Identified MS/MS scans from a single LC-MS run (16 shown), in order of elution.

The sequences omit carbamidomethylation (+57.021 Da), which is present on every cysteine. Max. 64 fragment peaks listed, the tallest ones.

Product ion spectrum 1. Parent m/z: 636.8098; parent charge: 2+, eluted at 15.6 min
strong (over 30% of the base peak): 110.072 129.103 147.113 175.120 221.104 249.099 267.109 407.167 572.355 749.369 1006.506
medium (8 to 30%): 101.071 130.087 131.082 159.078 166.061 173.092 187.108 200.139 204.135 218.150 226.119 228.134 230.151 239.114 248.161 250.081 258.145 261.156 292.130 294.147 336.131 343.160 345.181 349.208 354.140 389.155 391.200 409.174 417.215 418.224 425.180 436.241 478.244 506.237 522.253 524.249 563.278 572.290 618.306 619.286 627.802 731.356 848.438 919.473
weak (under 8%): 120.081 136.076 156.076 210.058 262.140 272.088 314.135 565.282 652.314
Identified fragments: [(147.113, "y1 +K"), (248.161, "y2 +T"), (349.208, "y3 +T"), (436.241, "y4 +S"), (565.282, "y5 +E"), (652.314, "y6 +S"), (749.369, "y7 +P"), (848.438, "y8 +V"), (919.473, "y9 +A"), (1006.506, "y10 +S"), (572.290, "y11(2+) +H"), (267.109, "b2 +EH"), (354.140, "b3 +S"), (425.180, "b4 +A"), (524.249, "b5 +V"), (129.103, "y1-18"), (130.087, "y1-17"), (230.151, "y2-18"), (731.356, "y7-18"), (563.278, "y11-18(2+)"), (249.099, "b2-18"), (336.131, "b3-18"), (407.167, "b4-18"), (506.237, "b5-18"), (239.114, "a2"), (627.802, "precursor-18(2+)"), (131.082, "internal-SA-28"), (159.078, "internal-SA"), (258.145, "internal-SAV"), (314.135, "internal-PSE"), (110.072, "imm H")]
Leading candidate: EHSAVPSESTTK, 99%
PTMs: none; Formula: C52H85N15O22; Protein: Translation initiation factor eIF2B subunit delta (eif-2bdelta, G5EFF9)

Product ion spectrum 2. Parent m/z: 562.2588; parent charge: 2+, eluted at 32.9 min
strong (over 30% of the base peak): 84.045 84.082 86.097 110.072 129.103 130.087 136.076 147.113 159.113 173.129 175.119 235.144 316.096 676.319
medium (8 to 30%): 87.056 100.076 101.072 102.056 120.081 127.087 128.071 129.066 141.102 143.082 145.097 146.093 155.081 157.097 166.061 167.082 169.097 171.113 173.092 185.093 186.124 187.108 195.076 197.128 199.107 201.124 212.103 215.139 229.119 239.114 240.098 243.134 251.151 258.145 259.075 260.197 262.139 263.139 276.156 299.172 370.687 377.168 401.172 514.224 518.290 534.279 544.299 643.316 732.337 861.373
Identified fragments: [(147.113, "y1 +K"), (262.139, "y2 +D"), (377.168, "y3 +D"), (514.224, "y4 +H"), (732.337, "y6 +FA"), (861.373, "y7 +E"), (263.139, "b2 +YV"), (129.103, "y1-18"), (130.087, "y1-17"), (235.144, "a2"), (84.045, "imm E-18"), (84.082, "imm K-17"), (102.056, "imm E"), (110.072, "imm H"), (120.081, "imm F"), (136.076, "imm Y")]
Leading candidate: YVEFAHDDK, 99%
PTMs: none; Formula: C51H70N12O17; Protein: Protein cab-1 (cab-1, Q93249)

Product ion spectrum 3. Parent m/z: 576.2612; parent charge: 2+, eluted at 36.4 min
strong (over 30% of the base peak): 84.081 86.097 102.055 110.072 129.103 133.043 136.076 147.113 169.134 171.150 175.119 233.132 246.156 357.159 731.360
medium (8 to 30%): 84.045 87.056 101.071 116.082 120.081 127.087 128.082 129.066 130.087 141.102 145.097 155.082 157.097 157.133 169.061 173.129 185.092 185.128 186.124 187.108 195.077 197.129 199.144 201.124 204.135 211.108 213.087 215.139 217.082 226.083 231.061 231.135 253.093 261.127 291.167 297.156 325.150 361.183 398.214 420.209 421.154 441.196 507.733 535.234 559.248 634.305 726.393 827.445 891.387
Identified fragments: [(147.113, "y1 +K"), (204.135, "y2 +G"), (291.167, "y3 +S"), (420.209, "y4 +E"), (535.234, "y5 +D"), (634.305, "y6 +V"), (731.360, "y7 +P"), (891.387, "y8 +C"), (261.127, "b2 +M[Oxidation]I"), (421.154, "b3 +C"), (129.103, "y1-18"), (130.087, "y1-17"), (186.124, "y2-18"), (187.108, "y2-17"), (197.129, "b2-64"), (357.159, "b3-64"), (233.132, "a2"), (441.196, "internal-PVDE"), (84.045, "imm E-18"), (84.081, "imm K-17"), (86.097, "imm L/I"), (102.055, "imm E"), (133.043, "imm C(cam)")]
Leading candidate: M[Oxidation]ICPVDESGK, 99%
PTMs: oxidation on M1; Formula: C46H78N12O18S2; Protein: Isoleucine--tRNA ligase, cytoplasmic (iars-1, Q21926)

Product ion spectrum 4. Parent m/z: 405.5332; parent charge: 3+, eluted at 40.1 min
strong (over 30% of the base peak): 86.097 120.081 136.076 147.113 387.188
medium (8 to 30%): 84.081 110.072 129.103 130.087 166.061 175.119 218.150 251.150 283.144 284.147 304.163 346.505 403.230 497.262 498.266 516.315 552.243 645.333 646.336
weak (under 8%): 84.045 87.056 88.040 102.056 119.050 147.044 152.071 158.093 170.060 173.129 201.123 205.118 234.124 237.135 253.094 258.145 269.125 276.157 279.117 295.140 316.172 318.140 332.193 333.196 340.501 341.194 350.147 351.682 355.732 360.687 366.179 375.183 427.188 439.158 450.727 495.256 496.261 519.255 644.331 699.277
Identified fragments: [(175.119, "y1 +R"), (304.163, "y2 +E"), (403.230, "y3 +V"), (516.315, "y4 +L"), (251.150, "b2 +IH"), (366.179, "b3 +D"), (552.243, "b5 +AD"), (699.277, "b6 +M[Oxidation]"), (350.147, "b6(2+)"), (158.093, "y1-17"), (439.158, "internal-HDAD"), (84.045, "imm E-18"), (86.097, "imm L/I"), (88.040, "imm D"), (102.056, "imm E"), (110.072, "imm H")]
Leading candidate: IHDADM[Oxidation]LVER, 99%
PTMs: oxidation on M6; Formula: C50H83N15O18S; Protein: Aspartate--tRNA ligase, cytoplasmic (dars-1, Q03577)

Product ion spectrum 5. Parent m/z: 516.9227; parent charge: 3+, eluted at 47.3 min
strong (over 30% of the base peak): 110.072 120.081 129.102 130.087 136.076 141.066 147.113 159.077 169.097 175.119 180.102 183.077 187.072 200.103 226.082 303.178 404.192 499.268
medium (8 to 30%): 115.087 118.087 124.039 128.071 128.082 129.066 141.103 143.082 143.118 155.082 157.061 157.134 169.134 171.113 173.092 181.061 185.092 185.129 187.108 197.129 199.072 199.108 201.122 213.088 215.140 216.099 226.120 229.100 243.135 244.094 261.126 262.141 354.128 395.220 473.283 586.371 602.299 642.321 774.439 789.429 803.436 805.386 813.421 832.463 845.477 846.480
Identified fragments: [(147.113, "y1 +K"), (499.268, "y4 +HTN"), (813.421, "y8"), (261.126, "b2 +IM[Oxidation]"), (129.102, "y1-18"), (130.087, "y1-17"), (173.092, "y3-17(2+)"), (197.129, "b2-64"), (216.099, "internal-SGA"), (110.072, "imm H"), (120.081, "imm F")]
Leading candidate: IM[Oxidation]AQFESGAVHTNK, 90%
PTMs: oxidation on M2; Formula: C66H105N19O22S; Protein: Uncharacterized protein F23B12.7 (F23B12.7, Q19753)

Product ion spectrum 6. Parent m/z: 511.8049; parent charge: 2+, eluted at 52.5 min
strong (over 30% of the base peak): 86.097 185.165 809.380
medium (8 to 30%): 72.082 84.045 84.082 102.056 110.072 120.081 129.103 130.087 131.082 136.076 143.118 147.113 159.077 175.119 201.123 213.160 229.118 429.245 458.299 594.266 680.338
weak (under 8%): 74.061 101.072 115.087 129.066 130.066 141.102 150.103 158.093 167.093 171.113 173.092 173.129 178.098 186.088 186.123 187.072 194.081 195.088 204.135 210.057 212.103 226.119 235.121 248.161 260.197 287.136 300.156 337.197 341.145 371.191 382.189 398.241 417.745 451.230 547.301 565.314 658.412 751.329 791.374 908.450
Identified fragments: [(147.113, "y1 +K"), (260.197, "y2 +L"), (458.299, "y4 +PT"), (658.412, "y6 +TV"), (398.241, "y7(2+) +H"), (171.113, "b2 +GL"), (565.314, "b6"), (129.103, "y1-18"), (130.087, "y1-17"), (417.745, "y8-18(2+)"), (547.301, "b6-18"), (143.118, "a2"), (72.082, "imm V"), (74.061, "imm T"), (84.082, "imm K-17"), (86.097, "imm L/I"), (110.072, "imm H")]
Leading candidate: GLGHTVPTLK, 99%
PTMs: none; Formula: C46H79N13O13; Protein: Isochorismatase domain-containing protein 1 (marb-1, Q20062)

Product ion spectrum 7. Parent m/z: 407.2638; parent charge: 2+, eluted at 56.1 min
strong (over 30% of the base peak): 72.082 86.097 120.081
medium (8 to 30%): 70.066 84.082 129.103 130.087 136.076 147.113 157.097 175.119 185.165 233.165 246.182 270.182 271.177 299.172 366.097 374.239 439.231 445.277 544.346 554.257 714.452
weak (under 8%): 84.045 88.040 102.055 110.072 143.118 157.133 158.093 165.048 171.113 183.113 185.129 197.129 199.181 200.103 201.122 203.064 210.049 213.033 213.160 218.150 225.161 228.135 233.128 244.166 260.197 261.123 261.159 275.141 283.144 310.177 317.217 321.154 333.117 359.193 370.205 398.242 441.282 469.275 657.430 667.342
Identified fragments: [(147.113, "y1 +K"), (246.182, "y2 +V"), (317.217, "y3 +A"), (374.239, "y4 +G"), (445.277, "y5 +A"), (544.346, "y6 +V"), (657.430, "y7 +L"), (714.452, "y8 +G"), (157.097, "b2 +VG"), (270.182, "b3 +L"), (130.087, "y1-17"), (129.103, "a2"), (143.118, "internal-GL-28"), (171.113, "internal-GL"), (185.165, "internal-LV-28"), (200.103, "internal-AGA"), (213.160, "internal-LV"), (228.135, "internal-VAG"), (299.172, "internal-VAGA"), (72.082, "imm V"), (84.082, "imm K-17"), (86.097, "imm L/I")]
Leading candidate: VGLVAGAVK, 99%
PTMs: none; Formula: C37H68N10O10; Protein: MICOS complex subunit MIC13 (CELE_W04C9.2, Q9TZE0)

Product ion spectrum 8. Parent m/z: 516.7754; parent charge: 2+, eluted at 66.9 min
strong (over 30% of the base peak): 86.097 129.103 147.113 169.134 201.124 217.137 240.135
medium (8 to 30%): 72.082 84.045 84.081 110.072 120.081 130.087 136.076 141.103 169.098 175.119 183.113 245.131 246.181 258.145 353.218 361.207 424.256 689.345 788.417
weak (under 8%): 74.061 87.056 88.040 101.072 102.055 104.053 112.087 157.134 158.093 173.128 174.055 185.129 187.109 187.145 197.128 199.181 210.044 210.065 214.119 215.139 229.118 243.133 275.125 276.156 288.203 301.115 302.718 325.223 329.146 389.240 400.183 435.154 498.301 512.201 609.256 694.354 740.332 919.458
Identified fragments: [(147.113, "y1 +K"), (276.156, "y2 +E"), (389.240, "y3 +I"), (689.345, "y6 +NDA"), (788.417, "y7 +V"), (919.458, "y8 +M"), (245.131, "b2 +LM"), (129.103, "y1-18"), (130.087, "y1-17"), (258.145, "y2-18"), (217.137, "a2"), (301.115, "internal-NDA"), (329.146, "internal-VND"), (400.183, "internal-VNDA"), (72.082, "imm V"), (84.045, "imm E-18"), (84.081, "imm K-17"), (86.097, "imm L/I"), (87.056, "imm N"), (88.040, "imm D"), (102.055, "imm E"), (104.053, "imm M")]
Leading candidate: LMVNDAIEK, 99%
PTMs: none; Formula: C44H77N11O15S; Protein: Proteasome subunit alpha type-5 (pas-5, Q95008)

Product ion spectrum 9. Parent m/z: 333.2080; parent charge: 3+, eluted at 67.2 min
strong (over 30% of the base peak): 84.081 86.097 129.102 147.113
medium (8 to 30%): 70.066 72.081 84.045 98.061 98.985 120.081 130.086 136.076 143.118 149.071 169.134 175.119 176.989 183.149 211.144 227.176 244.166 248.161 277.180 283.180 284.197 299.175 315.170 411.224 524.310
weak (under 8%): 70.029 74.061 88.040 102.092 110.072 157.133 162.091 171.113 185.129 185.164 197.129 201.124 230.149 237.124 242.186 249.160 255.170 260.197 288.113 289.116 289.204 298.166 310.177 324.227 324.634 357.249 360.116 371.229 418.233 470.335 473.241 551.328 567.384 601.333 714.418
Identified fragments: [(147.113, "y1 +K"), (74.061, "y1(2+)"), (310.177, "y2 +Y"), (473.241, "y3 +Y"), (237.124, "y3(2+)"), (601.333, "y4 +K"), (714.418, "y5 +L"), (185.129, "b2 +LA"), (284.197, "b3 +V"), (129.102, "y1-18"), (130.086, "y1-17"), (157.133, "a2"), (72.081, "imm V"), (84.081, "imm K-17"), (86.097, "imm L/I"), (136.076, "imm Y")]
Leading candidate: LAVLKYYK, 99%
PTMs: none; Formula: C50H80N10O11

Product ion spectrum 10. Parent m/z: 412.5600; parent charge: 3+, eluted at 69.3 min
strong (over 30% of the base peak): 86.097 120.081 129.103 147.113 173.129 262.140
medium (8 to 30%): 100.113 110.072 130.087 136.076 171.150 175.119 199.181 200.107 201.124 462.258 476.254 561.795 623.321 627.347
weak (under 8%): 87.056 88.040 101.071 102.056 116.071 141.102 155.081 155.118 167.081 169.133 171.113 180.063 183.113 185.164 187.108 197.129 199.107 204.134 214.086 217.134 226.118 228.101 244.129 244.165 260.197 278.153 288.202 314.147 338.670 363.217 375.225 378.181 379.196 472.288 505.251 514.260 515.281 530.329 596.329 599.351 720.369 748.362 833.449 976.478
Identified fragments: [(147.113, "y1 +K"), (262.140, "y2 +D"), (375.225, "y3 +I"), (462.258, "y4 +S"), (505.251, "y8(2+)"), (561.795, "y9(2+) +I"), (627.347, "b5"), (129.103, "y1-18"), (130.087, "y1-17"), (244.129, "y2-18"), (379.196, "b6-17(2+)"), (199.181, "a2"), (599.351, "a5"), (173.129, "internal-SI-28"), (183.113, "internal-SI-18"), (201.124, "internal-SI"), (514.260, "internal-IRDE"), (86.097, "imm L/I"), (88.040, "imm D"), (102.056, "imm E"), (120.081, "imm F")]
Leading candidate: IIRDEFSIDK, 99%
PTMs: none; Formula: C55H90N14O18; Protein: DUF4440 domain-containing protein (C39D10.8, Q95QR7)

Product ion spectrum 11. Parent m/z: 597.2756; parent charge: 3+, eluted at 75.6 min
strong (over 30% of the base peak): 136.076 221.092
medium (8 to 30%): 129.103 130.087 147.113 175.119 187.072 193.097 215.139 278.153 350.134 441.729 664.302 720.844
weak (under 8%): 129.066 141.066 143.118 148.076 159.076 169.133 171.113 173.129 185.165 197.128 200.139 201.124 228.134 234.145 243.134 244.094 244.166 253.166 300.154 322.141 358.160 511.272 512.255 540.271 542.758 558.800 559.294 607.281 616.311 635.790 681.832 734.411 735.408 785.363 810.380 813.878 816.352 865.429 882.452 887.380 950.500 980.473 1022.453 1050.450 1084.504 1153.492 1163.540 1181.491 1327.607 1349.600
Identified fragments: [(147.113, "y1 +K"), (278.153, "y2 +M"), (512.255, "y4 +AY"), (882.452, "y7 +VRD"), (441.729, "y7(2+)"), (1084.504, "y9 +SD"), (542.758, "y9(2+)"), (607.281, "y10(2+) +E"), (635.790, "y11(2+) +G"), (1327.607, "y12 +G"), (664.302, "y12(2+)"), (720.844, "y13(2+) +L"), (785.363, "y14(2+) +E"), (813.878, "y15(2+) +G"), (221.092, "b2 +YG"), (350.134, "b3 +E"), (1163.540, "b11"), (1349.600, "b13 +DA"), (129.103, "y1-18"), (130.087, "y1-17"), (865.429, "y7-17"), (193.097, "a2"), (322.141, "a3"), (143.118, "internal-LG-28"), (159.076, "internal-GE-28"), (171.113, "internal-LG"), (187.072, "internal-GE"), (215.139, "internal-EL-28"), (228.134, "internal-LGG"), (243.134, "internal-EL"), (244.094, "internal-GGE"), (300.154, "internal-GEL"), (136.076, "imm Y")]
Leading candidate: YGELGGESDVRDAYMK, 99%
PTMs: none; Formula: C76H116N20O28S; Protein: NADH dehydrogenase [ubiquinone] 1 beta subcomplex subunit 10 (ndub-10, Q93831)

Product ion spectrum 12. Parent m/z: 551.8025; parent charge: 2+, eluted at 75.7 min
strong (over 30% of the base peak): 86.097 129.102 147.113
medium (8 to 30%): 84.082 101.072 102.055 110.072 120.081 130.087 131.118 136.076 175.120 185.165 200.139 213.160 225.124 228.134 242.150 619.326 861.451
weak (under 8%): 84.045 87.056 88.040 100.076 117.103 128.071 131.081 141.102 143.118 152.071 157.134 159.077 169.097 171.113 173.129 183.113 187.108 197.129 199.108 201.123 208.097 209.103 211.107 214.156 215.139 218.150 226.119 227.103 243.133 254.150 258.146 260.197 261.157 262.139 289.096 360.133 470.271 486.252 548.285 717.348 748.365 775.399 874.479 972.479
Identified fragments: [(147.113, "y1 +K"), (260.197, "y2 +L"), (548.285, "y4 +CQ"), (619.326, "y5 +A"), (748.365, "y6 +E"), (861.451, "y7 +L"), (242.150, "b2 +LQ"), (129.102, "y1-18"), (130.087, "y1-17"), (972.479, "y8-17"), (486.252, "y8-18(2+)"), (225.124, "b2-17"), (214.156, "a2"), (360.133, "internal-ACQ"), (84.045, "imm E-18"), (84.082, "imm K-17"), (86.097, "imm L/I"), (101.072, "imm Q"), (102.055, "imm E")]
Leading candidate: LQLEACQLK, 99%
PTMs: only the fixed ones; Formula: C47H83N13O15S; Protein: Xylosyltransferase sqv-6 (sqv-6, Q965Q8)

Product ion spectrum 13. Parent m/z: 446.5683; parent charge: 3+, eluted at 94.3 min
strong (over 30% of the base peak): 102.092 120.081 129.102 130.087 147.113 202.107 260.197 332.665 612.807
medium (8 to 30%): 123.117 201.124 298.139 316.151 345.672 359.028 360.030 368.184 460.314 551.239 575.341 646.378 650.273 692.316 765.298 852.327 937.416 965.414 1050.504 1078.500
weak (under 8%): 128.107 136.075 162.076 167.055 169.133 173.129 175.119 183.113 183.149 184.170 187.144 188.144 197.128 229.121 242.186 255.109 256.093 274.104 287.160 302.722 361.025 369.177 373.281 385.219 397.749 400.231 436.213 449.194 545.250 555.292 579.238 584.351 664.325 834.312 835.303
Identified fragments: [(147.113, "y1 +K"), (260.197, "y2 +L"), (373.281, "y3 +L"), (187.144, "y3(2+)"), (460.314, "y4 +S"), (575.341, "y5 +D"), (646.378, "y6 +A"), (555.292, "y9(2+) +RCF"), (612.807, "y10(2+) +D"), (229.121, "b2 +ID"), (385.219, "b3 +R"), (545.250, "b4 +C"), (692.316, "b5 +F"), (965.414, "b8 +ADS"), (1078.500, "b9 +L"), (129.102, "y1-18"), (130.087, "y1-17"), (242.186, "y2-18"), (201.124, "a2"), (664.325, "a5"), (937.416, "a8"), (1050.504, "a9"), (256.093, "internal-ADS-18"), (274.104, "internal-ADS"), (298.139, "internal-DSL-18"), (316.151, "internal-DSL"), (579.238, "internal-DRCF"), (120.081, "imm F")]
Leading candidate: IDRCFADSLLK, 99%
PTMs: only the fixed ones; Formula: C58H96N16O18S; Protein: MICOS complex subunit Mic10 (F54A3.5, Q9N4K0)

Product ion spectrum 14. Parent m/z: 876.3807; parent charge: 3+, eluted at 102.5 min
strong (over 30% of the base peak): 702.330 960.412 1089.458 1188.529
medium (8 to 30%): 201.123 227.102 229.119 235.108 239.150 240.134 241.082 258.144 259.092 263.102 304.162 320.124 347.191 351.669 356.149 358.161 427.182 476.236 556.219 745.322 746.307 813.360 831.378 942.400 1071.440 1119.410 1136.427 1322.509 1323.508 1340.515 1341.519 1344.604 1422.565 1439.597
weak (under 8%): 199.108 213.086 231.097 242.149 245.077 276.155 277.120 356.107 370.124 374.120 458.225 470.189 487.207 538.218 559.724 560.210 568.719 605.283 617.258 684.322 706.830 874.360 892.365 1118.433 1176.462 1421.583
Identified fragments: [(276.155, "y2 +EK"), (347.191, "y3 +A"), (476.236, "y4 +E"), (605.283, "y5 +E"), (702.330, "y6 +P"), (351.669, "y6(2+)"), (831.378, "y7 +E"), (960.412, "y8 +E"), (1089.458, "y9 +E"), (1188.529, "y10 +V"), (1344.604, "y12 +GV"), (487.207, "b4"), (892.365, "b7 +FEE"), (1136.427, "b9 +ED"), (568.719, "b9(2+)"), (1340.515, "b11 +FG"), (1439.597, "b12 +V"), (258.144, "y2-18"), (458.225, "y4-18"), (684.322, "y6-18"), (813.360, "y7-18"), (942.400, "y8-18"), (1071.440, "y9-18"), (239.150, "b2-18"), (240.134, "b2-17"), (470.189, "b4-17"), (235.108, "b4-18(2+)"), (617.258, "b5-17"), (745.322, "b6-18"), (746.307, "b6-17"), (874.360, "b7-18"), (1118.433, "b9-18"), (1119.410, "b9-17"), (559.724, "b9-18(2+)"), (560.210, "b9-17(2+)"), (1322.509, "b11-18"), (1323.508, "b11-17"), (1421.583, "b12-18"), (1422.565, "b12-17"), (199.108, "internal-EP-28"), (201.123, "internal-VE-28"), (227.102, "internal-EP"), (229.119, "internal-VE"), (231.097, "internal-EE-28"), (241.082, "internal-EE-18"), (245.077, "internal-ED"), (259.092, "internal-EE"), (263.102, "internal-DF"), (277.120, "internal-FE"), (304.162, "internal-FGV"), (320.124, "internal-DFG"), (356.107, "internal-EED-18"), (358.161, "internal-VEE"), (374.120, "internal-EED"), (427.182, "internal-PEEA"), (1341.519, "b11 isotope")]
Leading candidate: QKDDFEEEDFGVVEEEPEEAEK, 99%
PTMs: none; Formula: C112H163N25O48; Protein: PAT complex subunit CCDC47 (ccdc-47, Q23382)

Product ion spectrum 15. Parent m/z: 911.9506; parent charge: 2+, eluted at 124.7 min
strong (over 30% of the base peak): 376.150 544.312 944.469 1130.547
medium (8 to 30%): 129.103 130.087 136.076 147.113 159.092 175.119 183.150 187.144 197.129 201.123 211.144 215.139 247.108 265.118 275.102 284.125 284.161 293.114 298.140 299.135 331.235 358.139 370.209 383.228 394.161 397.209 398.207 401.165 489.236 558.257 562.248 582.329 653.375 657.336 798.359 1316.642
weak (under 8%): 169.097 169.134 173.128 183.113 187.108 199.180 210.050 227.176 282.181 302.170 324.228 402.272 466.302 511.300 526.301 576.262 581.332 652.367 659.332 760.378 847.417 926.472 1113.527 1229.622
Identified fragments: [(147.113, "y1 +K"), (544.312, "y5"), (659.332, "y6 +D"), (760.378, "y7 +T"), (847.417, "y8 +S"), (944.469, "y9 +P"), (1130.547, "y10 +W"), (1229.622, "y11 +V"), (1316.642, "y12 +S"), (293.114, "b2 +EY"), (394.161, "b3 +T"), (129.103, "y1-18"), (130.087, "y1-17"), (526.301, "y5-18"), (926.472, "y9-18"), (1113.527, "y10-17"), (275.102, "b2-18"), (376.150, "b3-18"), (489.236, "b4-18"), (576.262, "b5-18"), (265.118, "a2"), (169.097, "internal-SV-18"), (173.128, "internal-IS-28"), (183.113, "internal-IS-18"), (187.108, "internal-SV"), (187.144, "internal-TI-28"), (197.129, "internal-TI-18"), (201.123, "internal-IS"), (215.139, "internal-TI"), (284.161, "internal-TIS-18"), (299.135, "internal-PSN"), (302.170, "internal-TIS"), (398.207, "internal-PSNV"), (401.165, "internal-PSTD"), (136.076, "imm Y"), (159.092, "imm W")]
Leading candidate: EYTISVWPSTDPSNVK, 99%
PTMs: none; Formula: C82H123N19O28; Protein: Mesocentin (dig-1, Q09165)

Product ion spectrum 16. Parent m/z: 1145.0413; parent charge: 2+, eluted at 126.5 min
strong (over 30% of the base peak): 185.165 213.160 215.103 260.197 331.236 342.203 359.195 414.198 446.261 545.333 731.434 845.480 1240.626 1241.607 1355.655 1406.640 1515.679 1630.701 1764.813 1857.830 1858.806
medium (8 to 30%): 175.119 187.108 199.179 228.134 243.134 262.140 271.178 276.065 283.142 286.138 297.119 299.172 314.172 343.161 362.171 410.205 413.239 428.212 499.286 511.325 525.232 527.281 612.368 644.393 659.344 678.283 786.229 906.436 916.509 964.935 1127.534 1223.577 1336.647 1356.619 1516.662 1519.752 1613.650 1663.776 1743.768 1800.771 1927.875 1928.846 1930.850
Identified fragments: [(262.140, "y2 +DK"), (359.195, "y3 +P"), (906.436, "y7"), (1406.640, "y12"), (1519.752, "y13 +I"), (1663.776, "y15 +GS"), (1764.813, "y16 +T"), (1927.875, "y17 +Y"), (215.103, "b2 +DV"), (362.171, "b3 +F"), (525.232, "b4 +Y"), (1930.850, "b17"), (187.108, "a2")]
Leading candidate: DVFYTGSISNVAEFREDPDK, 90%
PTMs: none; Formula: C101H149N25O36; Protein: Major facilitator superfamily (MFS) profile domain-containing protein (mct-6, O17328)

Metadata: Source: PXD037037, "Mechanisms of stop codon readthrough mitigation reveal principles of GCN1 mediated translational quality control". Species in the dataset: Caenorhabditis elegans and Homo sapiens. The sample was digested using trypsin. Data were collected with HCD fragmentation on Q Exactive HF.